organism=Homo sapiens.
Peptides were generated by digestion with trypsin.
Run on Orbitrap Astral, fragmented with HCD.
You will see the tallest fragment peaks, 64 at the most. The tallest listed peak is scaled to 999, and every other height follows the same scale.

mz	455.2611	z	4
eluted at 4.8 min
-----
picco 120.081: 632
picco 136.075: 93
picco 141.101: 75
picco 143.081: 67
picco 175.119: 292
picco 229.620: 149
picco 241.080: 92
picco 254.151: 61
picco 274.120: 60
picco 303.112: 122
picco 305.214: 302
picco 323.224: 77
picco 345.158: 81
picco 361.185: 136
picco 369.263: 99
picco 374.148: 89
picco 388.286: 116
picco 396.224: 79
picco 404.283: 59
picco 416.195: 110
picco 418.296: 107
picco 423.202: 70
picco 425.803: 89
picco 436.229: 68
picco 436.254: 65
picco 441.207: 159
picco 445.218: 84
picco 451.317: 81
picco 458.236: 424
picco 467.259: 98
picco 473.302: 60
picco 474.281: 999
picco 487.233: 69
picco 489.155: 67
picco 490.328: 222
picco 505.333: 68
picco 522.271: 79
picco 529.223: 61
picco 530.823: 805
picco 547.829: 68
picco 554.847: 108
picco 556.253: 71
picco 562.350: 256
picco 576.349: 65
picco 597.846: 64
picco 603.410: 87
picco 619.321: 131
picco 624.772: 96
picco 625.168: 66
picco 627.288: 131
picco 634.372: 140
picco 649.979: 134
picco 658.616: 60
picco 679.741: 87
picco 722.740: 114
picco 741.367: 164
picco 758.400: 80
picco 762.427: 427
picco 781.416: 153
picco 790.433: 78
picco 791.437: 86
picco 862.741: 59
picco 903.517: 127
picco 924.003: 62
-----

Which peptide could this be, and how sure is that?
LC[+57.0215]AAAASILGK[+304.2071]PADR
Certainty: 99%

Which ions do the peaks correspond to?
ion	m/z
y1	175.119
y4 2+	229.620
b2	274.120
int C[+57.0215]AA	303.112
tag ion	305.214
b3	345.158
y3	361.185
int C[+57.0215]AAA	374.148
b4	416.195
y4-NH3	441.207
y4	458.236
y6 2+	474.281
b5	487.233
y7 2+	530.823
int LGK[+304.2071]	603.410
b7-H2O	627.288

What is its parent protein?
D-dopachrome decarboxylase (DDT, P30046), residues 23 to 37; the same sequence is also encoded elsewhere (other genes: 1).